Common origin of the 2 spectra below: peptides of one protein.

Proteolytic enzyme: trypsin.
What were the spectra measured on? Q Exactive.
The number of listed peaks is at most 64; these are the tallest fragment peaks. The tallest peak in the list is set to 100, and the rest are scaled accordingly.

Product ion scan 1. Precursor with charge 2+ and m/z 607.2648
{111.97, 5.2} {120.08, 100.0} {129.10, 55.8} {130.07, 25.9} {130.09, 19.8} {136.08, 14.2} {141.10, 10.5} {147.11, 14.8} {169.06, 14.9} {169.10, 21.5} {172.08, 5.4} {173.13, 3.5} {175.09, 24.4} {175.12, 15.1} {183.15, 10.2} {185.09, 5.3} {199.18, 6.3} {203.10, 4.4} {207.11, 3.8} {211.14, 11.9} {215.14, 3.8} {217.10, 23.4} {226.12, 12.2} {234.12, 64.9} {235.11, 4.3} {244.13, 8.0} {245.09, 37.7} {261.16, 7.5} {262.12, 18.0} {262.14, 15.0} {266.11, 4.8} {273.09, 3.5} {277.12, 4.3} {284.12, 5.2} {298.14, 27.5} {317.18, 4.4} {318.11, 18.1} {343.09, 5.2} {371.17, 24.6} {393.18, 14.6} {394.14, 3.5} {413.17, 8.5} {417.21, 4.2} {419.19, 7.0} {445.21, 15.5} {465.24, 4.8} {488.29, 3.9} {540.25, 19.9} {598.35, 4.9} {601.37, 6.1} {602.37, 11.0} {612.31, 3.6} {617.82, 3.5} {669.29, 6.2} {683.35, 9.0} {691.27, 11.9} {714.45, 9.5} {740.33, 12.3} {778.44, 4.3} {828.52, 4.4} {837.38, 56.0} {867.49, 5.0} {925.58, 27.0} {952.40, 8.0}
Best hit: NFDPAEFMDK
Confidence in the match: 99%
Next best: n/a
Interpreted peaks: 147.11 = y1; 262.14 = y2; 393.18 = y3; 540.25 = y4; 669.29 = y5; 740.33 = y6; 837.38 = y7; 419.19 = y7^2; 262.12 = b2; 952.40 = b8; 129.10 = y1-H2O; 130.09 = y1-NH3; 244.13 = y2-H2O; 245.09 = b2-NH3; 234.12 = a2; 141.10 = internal PA-CO; 169.10 = internal PA; 277.12 = internal EF; 284.12 = internal DPA; 298.14 = internal PAE; 394.14 = internal FMD; 413.17 = internal DPAE; 445.21 = internal PAEF; 691.27 = internal PAEFMD; 120.08 = imm(F)

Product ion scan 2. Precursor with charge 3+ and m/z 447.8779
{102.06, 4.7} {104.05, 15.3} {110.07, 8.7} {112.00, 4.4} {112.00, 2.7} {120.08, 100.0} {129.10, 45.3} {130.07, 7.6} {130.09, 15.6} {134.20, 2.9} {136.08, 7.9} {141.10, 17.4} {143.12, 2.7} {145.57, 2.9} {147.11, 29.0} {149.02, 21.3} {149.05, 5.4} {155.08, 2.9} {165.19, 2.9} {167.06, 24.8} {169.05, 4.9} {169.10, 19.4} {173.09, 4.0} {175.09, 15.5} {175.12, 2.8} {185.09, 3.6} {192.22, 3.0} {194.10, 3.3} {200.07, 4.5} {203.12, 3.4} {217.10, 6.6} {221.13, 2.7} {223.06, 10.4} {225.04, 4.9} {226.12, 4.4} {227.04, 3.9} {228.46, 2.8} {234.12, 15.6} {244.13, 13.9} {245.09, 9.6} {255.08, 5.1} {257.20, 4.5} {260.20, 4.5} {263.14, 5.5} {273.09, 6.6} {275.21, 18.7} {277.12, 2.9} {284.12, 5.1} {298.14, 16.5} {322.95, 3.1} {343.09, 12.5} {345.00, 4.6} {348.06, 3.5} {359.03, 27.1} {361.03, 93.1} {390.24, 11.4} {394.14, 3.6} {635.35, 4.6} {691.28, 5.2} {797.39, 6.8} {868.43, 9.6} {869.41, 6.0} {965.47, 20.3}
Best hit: NFDPAEFMDKK
Confidence in the match: 99%
Next best: n/a
Interpreted peaks: 147.11 = y1; 275.21 = y2; 390.24 = y3; 797.39 = y6; 868.43 = y7; 965.47 = y8; 129.10 = y1-H2O; 130.09 = y1-NH3; 257.20 = y2-H2O; 245.09 = b2-NH3; 234.12 = a2; 284.12 = internal DPA; 298.14 = internal PAE; 394.14 = internal FMD; 691.28 = internal PAEFMD; 102.06 = imm(E); 104.05 = imm(M); 120.08 = imm(F)

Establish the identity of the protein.
3-oxoacyl-[acyl-carrier-protein] synthase 2 (fabF, S6A152, Treponema pedis).

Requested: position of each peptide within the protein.
NFDPAEFMDK (58-67), NFDPAEFMDKK (58-68).

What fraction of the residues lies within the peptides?
11 of its 417 residues (3%).